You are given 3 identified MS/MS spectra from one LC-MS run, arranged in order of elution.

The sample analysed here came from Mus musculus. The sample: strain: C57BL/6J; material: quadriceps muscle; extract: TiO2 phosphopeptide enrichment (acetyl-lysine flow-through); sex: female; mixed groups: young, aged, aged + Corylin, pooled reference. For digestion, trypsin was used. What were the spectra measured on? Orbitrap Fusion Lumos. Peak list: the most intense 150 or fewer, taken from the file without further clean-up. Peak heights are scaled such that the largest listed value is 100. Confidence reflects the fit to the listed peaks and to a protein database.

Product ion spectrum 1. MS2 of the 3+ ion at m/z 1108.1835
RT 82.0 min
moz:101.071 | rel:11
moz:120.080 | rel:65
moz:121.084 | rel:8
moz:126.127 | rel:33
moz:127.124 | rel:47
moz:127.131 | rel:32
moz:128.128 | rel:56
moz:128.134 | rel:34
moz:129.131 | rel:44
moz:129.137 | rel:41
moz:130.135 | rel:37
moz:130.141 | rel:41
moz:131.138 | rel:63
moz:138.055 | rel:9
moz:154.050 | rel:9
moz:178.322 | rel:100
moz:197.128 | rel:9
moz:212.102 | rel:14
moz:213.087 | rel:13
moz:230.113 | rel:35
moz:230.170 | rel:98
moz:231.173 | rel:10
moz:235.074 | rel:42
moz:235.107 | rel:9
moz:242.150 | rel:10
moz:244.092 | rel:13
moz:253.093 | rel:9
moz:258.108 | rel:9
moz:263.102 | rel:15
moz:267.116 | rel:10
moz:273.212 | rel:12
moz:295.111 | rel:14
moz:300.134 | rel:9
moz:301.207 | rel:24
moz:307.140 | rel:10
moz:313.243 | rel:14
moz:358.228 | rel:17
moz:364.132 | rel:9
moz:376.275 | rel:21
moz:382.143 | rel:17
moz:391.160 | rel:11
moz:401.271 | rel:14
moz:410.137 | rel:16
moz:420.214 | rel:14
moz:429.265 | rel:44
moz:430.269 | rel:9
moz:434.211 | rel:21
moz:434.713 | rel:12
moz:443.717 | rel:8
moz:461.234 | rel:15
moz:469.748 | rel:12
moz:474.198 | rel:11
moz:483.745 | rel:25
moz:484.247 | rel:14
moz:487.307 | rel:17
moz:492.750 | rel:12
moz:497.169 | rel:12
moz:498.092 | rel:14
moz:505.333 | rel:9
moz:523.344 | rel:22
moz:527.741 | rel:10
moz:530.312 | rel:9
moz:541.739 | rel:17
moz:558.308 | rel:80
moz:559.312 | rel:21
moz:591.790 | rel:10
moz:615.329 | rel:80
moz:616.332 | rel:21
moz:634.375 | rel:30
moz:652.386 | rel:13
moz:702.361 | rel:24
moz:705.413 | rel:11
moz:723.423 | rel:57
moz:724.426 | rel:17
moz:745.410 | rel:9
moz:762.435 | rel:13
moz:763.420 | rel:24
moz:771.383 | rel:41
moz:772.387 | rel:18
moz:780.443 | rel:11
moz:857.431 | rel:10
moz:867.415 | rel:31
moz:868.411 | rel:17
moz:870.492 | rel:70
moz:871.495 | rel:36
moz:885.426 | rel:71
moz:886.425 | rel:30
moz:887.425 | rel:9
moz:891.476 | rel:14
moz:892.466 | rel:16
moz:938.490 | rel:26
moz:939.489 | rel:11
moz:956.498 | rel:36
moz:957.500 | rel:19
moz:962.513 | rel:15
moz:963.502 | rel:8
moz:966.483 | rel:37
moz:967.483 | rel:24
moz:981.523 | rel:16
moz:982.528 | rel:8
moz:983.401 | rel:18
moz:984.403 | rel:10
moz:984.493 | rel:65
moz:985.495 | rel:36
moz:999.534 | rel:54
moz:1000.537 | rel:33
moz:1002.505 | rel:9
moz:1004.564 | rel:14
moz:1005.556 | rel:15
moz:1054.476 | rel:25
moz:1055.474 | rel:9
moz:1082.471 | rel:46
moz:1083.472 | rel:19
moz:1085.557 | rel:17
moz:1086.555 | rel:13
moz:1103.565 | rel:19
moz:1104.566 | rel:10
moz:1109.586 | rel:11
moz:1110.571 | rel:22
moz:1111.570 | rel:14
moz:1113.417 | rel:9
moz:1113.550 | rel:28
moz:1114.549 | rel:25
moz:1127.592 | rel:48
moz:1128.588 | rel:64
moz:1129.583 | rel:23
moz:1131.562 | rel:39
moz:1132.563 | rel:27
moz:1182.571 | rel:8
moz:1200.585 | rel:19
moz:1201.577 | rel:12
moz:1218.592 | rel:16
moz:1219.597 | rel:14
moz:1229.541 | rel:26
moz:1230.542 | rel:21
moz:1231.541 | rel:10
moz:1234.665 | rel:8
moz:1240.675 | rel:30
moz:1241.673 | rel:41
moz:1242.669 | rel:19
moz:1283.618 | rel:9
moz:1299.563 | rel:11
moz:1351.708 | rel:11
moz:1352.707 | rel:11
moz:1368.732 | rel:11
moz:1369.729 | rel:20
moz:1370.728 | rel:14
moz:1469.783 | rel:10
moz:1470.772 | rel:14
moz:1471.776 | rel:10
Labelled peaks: 723.423 (y4); 870.492 (y5); 999.534 (y6); 1127.592 (y7); 1240.675 (y8); 1368.732 (y9); 1469.783 (y10); 301.207 (b1); 358.228 (b2); 429.265 (b3); 558.308 (b4); 615.329 (b5); 702.361 (b6); 983.401 (b8); 1082.471 (b9); 1229.541 (b10); 705.413 (y4-H2O); 981.523 (y6-H2O); 1110.571 (y7-NH3); 1351.708 (y9-NH3); 771.383 (b7-H3PO4); 885.426 (b8-H3PO4); 984.493 (b9-H3PO4); 1131.562 (b10-H3PO4); 1218.592 (b11-H3PO4); 273.212 (a1); 401.271 (a3); 530.312 (a4); 1054.476 (a9); 212.102 (QT-H2O internal); 230.113 (QT internal); 235.074 (SM[Oxidation] internal); 235.107 (FS internal); 242.150 (QI internal); 244.092 (DQ internal); 258.108 (QE internal); 263.102 (FD internal); 267.116 (M[Oxidation]F-CO internal); 295.111 (M[Oxidation]F internal); 364.132 (FSM[Oxidation]-H2O internal); 382.143 (FSM[Oxidation] internal); 391.160 (FDQ internal); 410.137 (M[Oxidation]FD internal); 487.307 (K[TMT6plex]E internal); 497.169 (SM[Oxidation]FD internal); 505.333 (FK[TMT6plex] internal); 634.375 (EFK[TMT6plex] internal); 762.435 (QEFK[TMT6plex] internal); 763.420 (EFK[TMT6plex]E internal); 101.071 (immonium Q); 120.080 (immonium F); 230.170 (intact tag); 126.127 (reporter ion); 127.124 (reporter ion); 127.131 (reporter ion); 128.128 (reporter ion); 128.134 (reporter ion); 129.131 (reporter ion); 129.137 (reporter ion); 130.135 (reporter ion); 130.141 (reporter ion); 131.138 (reporter ion); 121.084 (immonium F M+1); 231.173 (intact tag M+1); 430.269 (b3 M+1); 559.312 (b4 M+1); 616.332 (b5 M+1); 724.426 (y4 M+1); 772.387 (b7-H3PO4 M+1); 871.495 (y5 M+1); 886.425 (b8-H3PO4 M+1); 887.425 (b8-H3PO4 M+2); 982.528 (y6-H2O M+1); 984.403 (b8 M+1); 985.495 (b9-H3PO4 M+1); 1000.537 (y6 M+1); 1055.474 (a9 M+1); 1083.472 (b9 M+1); 1111.570 (y7-NH3 M+1); 1128.588 (y7 M+1); 1129.583 (y7 M+2); 1132.563 (b10-H3PO4 M+1); 1219.597 (b11-H3PO4 M+1); 1230.542 (b10 M+1); 1231.541 (b10 M+2); 1241.673 (y8 M+1); 1242.669 (y8 M+2); 1352.707 (y9-NH3 M+1)
Sequence: [TMT6plex]-AGAEGSS[Phospho]NVFSM[Oxidation]FDQTQIQEFK[TMT6plex]EAF
Confidence: fairly confident
Alternative assignments: [TMT6plex]-AGAEGS[Phospho]SNVFSM[Oxidation]FDQTQIQEFK[TMT6plex]EAF - doubtful
The site of the modification is ambiguous.
Molecular formula: C138[13C]8H219N32[15N]2O50PS; Mass error: -0.6 ppm

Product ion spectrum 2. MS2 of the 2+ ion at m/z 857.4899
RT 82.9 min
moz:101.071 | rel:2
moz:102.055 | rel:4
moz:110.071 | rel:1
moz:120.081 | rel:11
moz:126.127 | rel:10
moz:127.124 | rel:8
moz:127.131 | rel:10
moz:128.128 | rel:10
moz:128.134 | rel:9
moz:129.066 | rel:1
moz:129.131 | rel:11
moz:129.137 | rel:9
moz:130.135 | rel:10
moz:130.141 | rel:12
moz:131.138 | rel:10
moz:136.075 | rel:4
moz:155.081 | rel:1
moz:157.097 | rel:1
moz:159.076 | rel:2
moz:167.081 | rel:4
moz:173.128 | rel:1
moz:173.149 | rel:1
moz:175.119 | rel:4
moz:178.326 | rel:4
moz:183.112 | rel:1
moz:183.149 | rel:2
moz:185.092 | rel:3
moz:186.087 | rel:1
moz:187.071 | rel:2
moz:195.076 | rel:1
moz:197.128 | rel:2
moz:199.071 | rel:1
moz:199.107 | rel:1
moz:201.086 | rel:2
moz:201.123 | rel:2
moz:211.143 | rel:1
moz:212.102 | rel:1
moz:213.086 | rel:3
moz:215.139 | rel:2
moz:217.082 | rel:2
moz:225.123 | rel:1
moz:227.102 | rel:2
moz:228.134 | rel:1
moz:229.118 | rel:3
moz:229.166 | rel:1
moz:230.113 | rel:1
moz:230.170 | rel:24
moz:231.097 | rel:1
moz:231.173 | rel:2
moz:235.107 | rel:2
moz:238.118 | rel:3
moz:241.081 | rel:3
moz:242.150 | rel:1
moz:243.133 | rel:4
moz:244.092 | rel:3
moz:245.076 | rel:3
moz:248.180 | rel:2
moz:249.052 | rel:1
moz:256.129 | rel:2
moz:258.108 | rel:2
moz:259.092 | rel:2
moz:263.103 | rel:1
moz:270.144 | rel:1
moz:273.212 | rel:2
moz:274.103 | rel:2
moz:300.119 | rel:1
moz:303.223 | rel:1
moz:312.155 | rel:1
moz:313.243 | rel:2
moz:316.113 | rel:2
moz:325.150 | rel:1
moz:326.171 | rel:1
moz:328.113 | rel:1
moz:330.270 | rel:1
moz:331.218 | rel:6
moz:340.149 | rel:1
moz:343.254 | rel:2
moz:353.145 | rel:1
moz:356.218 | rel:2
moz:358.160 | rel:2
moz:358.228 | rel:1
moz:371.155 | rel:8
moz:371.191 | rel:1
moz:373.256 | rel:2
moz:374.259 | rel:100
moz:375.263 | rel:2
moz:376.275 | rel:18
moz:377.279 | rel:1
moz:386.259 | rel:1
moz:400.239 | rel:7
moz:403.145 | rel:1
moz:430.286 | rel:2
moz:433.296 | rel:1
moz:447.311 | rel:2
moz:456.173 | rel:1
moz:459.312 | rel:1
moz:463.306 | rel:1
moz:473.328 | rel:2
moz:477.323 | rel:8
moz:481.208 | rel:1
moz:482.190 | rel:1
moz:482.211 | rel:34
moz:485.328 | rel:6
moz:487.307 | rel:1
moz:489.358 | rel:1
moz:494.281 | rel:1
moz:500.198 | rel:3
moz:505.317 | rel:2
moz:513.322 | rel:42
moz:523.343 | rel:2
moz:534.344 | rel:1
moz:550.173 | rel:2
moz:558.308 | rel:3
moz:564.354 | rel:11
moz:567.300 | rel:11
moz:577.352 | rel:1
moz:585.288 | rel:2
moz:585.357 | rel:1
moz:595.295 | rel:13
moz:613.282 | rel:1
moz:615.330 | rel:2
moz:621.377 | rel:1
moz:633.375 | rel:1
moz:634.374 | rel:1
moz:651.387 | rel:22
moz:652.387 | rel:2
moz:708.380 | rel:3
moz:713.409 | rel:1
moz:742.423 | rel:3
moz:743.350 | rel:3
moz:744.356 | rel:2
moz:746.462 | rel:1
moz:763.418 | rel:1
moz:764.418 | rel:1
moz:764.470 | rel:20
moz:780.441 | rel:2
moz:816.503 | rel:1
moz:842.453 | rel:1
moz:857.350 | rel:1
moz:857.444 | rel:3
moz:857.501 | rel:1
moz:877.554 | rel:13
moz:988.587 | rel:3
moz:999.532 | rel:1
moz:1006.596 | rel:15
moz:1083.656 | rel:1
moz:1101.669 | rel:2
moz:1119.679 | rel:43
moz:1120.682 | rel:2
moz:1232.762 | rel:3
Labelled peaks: 376.275 (y1); 477.323 (y2); 564.354 (y3); 651.387 (y4); 764.470 (y5); 877.554 (y6); 1006.596 (y7); 1119.679 (y8); 1232.762 (y9); 331.218 (b1); 482.211 (b2); 595.295 (b3); 708.380 (b4); 459.312 (y2-H2O); 633.375 (y4-H2O); 746.462 (y5-H2O); 988.587 (y7-H2O); 1101.669 (y8-H2O); 303.223 (a1); 567.300 (a3); 356.218 (ILE internal); 102.055 (immonium E); 230.170 (intact tag); 126.127 (reporter ion); 127.124 (reporter ion); 127.131 (reporter ion); 128.128 (reporter ion); 128.134 (reporter ion); 129.131 (reporter ion); 129.137 (reporter ion); 130.135 (reporter ion); 130.141 (reporter ion); 131.138 (reporter ion); 231.173 (intact tag M+1); 377.279 (y1 M+1); 652.387 (y4 M+1); 1120.682 (y8 M+1)
Sequence: [TMT6plex]-TC[Trioxidation]ILEILSSTK[TMT6plex]
Confidence: fairly confident
Molecular formula: C68[13C]8H134N14[15N]2O25S; Mass error: +1.0 ppm

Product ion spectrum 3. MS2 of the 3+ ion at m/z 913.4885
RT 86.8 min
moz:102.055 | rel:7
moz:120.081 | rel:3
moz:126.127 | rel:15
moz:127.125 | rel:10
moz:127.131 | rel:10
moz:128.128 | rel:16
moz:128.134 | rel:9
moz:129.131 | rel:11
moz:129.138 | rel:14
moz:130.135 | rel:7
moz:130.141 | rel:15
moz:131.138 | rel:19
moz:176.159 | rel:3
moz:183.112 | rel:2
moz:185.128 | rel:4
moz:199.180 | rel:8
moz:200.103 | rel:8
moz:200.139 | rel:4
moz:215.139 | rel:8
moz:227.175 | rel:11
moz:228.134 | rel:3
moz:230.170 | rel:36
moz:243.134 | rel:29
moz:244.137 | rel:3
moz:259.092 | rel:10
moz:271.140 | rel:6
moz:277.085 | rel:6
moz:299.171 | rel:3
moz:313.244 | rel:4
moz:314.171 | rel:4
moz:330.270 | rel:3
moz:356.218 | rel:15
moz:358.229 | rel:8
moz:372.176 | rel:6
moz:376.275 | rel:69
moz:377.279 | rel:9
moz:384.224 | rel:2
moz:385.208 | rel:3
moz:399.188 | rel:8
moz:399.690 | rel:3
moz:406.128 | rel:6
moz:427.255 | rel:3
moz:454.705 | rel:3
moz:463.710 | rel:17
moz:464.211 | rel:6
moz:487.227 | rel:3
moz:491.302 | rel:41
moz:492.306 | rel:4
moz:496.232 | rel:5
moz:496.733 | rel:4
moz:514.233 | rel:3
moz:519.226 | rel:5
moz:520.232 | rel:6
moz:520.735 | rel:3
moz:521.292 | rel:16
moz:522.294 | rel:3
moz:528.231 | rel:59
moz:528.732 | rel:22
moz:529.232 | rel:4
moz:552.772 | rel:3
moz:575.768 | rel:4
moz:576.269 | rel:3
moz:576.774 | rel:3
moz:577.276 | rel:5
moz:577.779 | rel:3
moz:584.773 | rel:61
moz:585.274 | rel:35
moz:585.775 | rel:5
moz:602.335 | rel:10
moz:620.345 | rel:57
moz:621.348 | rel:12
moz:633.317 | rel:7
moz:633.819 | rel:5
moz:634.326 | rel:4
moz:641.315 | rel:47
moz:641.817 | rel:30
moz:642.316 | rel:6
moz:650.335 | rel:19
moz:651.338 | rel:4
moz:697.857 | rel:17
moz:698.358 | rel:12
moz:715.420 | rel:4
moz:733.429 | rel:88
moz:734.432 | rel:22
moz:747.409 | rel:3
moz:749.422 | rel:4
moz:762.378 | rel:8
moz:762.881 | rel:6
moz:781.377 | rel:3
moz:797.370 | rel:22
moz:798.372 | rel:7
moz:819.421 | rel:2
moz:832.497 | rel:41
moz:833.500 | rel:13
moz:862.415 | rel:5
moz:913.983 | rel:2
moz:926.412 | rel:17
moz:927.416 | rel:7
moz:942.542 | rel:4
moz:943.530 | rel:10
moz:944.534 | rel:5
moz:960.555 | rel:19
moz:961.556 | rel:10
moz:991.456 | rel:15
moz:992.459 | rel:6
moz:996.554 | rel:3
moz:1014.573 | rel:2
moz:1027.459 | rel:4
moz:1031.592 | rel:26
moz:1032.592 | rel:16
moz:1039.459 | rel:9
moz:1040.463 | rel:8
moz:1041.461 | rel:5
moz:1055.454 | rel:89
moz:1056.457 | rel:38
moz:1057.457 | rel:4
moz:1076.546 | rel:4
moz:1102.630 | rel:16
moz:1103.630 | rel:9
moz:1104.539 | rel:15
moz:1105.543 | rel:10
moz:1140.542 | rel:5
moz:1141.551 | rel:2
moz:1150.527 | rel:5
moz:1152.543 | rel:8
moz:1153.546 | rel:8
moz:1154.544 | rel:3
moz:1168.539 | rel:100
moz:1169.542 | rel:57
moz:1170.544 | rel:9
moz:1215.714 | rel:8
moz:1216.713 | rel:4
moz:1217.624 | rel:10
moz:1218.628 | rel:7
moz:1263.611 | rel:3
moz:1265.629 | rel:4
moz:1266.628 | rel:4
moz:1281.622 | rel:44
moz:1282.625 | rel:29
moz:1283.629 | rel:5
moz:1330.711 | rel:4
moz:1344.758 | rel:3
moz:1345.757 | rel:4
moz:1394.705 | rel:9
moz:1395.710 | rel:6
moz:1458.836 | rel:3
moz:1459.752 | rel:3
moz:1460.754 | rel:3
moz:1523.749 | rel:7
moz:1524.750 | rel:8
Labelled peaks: 376.275 (y1); 491.302 (y2); 620.345 (y3); 733.429 (y4); 832.497 (y5); 960.555 (y6); 1031.592 (y7); 1102.630 (y8); 1215.714 (y9); 1344.758 (y10); 358.229 (b1); 797.370 (b4); 926.412 (b5); 1055.454 (b6); 1168.539 (b7); 1281.622 (b8); 1394.705 (b9); 1523.749 (b10); 602.335 (y3-H2O); 715.420 (y4-H2O); 942.542 (y6-H2O); 943.530 (y6-NH3); 1014.573 (y7-NH3); 1150.527 (b7-H2O); 1263.611 (b8-H2O); 1027.459 (a6); 1140.542 (a7); 185.128 (LA internal); 199.180 (LI-CO internal); 200.103 (AQ internal); 200.139 (QV-CO internal); 215.139 (EL-CO internal); 227.175 (LI internal); 228.134 (QV internal); 243.134 (EL internal); 259.092 (EE internal); 271.140 (AAQ internal); 299.171 (AQV internal); 314.171 (ELA internal); 356.218 (ELI internal); 372.176 (EEL internal); 384.224 (LAAQ internal); 385.208 (ELAA internal); 427.255 (LELA internal); 102.055 (immonium E); 120.081 (immonium F); 230.170 (intact tag); 126.127 (reporter ion); 127.125 (reporter ion); 127.131 (reporter ion); 128.128 (reporter ion); 128.134 (reporter ion); 129.131 (reporter ion); 129.138 (reporter ion); 130.135 (reporter ion); 130.141 (reporter ion); 131.138 (reporter ion); 244.137 (EL internal M+1); 377.279 (y1 M+1); 492.306 (y2 M+1); 621.348 (y3 M+1); 734.432 (y4 M+1); 798.372 (b4 M+1); 833.500 (y5 M+1); 927.416 (b5 M+1); 944.534 (y6-NH3 M+1); 961.556 (y6 M+1); 1032.592 (y7 M+1); 1056.457 (b6 M+1); 1057.457 (b6 M+2); 1103.630 (y8 M+1); 1141.551 (a7 M+1); 1169.542 (b7 M+1); 1170.544 (b7 M+2); 1216.713 (y9 M+1); 1282.625 (b8 M+1); 1283.629 (b8 M+2); 1345.757 (y10 M+1); 1395.710 (b9 M+1); 1524.750 (b10 M+1)
Sequence: [TMT6plex]-QFEM[Dioxidation]EELILELAAQVLEDK[TMT6plex]
Confidence: fairly confident
Molecular formula: C116[13C]8H202N24[15N]2O40S; Mass error: -2.4 ppm